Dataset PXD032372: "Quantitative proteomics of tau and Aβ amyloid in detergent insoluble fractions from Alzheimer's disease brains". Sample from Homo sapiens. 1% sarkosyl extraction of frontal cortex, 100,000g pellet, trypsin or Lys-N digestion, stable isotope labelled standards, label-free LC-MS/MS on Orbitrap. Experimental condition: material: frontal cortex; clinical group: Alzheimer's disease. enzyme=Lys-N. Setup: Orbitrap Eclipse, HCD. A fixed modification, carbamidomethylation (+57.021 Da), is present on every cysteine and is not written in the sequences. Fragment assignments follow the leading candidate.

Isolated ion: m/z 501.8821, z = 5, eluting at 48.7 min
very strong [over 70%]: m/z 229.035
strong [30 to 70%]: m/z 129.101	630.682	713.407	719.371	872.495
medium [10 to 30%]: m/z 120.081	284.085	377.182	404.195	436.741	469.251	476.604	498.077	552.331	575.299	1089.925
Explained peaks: 872.495: y7+ | 436.741: y7++ | 713.407: y13++ | 630.682: y17+++ | 404.195: b3+ | 120.081: b2-H2O++
Proposed peptides:
1) KQM[+15.9949]VIDVLHPGKATVPKTEIRE (0.60)
2) something unlisted (0.40)
Measured neutral mass: 2504.374 Da